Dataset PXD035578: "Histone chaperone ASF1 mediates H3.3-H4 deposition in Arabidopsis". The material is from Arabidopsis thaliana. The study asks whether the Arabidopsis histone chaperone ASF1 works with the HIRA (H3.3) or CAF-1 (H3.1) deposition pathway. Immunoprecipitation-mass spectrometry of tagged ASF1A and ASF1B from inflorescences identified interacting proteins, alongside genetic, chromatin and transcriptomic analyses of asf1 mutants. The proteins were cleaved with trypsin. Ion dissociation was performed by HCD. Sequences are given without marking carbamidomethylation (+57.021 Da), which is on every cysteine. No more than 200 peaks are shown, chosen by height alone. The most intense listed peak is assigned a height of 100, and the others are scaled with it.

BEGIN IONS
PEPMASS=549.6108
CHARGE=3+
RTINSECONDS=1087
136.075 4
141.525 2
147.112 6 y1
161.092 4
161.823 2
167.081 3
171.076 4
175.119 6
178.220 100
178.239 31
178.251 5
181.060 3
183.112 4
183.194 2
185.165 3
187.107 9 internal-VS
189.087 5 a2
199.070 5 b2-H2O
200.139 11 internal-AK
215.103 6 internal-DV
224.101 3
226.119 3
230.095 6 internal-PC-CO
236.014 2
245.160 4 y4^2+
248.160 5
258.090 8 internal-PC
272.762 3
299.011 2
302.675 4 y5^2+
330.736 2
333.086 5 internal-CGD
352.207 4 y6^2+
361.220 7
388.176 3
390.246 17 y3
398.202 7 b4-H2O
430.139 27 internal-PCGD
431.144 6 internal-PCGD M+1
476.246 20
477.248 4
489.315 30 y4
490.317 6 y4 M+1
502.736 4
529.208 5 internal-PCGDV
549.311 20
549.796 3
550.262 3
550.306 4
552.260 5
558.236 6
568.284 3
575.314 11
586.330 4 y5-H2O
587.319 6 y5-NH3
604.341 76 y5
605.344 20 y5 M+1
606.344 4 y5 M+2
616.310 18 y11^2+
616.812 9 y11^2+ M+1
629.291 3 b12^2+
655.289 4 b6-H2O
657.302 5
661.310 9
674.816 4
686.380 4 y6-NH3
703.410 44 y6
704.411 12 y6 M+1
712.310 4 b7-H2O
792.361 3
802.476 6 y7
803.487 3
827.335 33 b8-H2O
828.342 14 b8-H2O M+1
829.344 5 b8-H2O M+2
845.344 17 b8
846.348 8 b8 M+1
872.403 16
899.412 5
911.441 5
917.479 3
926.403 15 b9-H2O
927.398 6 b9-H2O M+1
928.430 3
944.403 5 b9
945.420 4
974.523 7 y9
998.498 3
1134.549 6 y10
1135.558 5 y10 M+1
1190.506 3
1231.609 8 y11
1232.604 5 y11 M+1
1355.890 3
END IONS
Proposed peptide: ESAKPCGDVVDVSRK
Probability: 99%
Calculated monoisotopic mass: 1645.8094 Da
Bond coverage: 9 of 14
Measured neutral mass: 1645.811 Da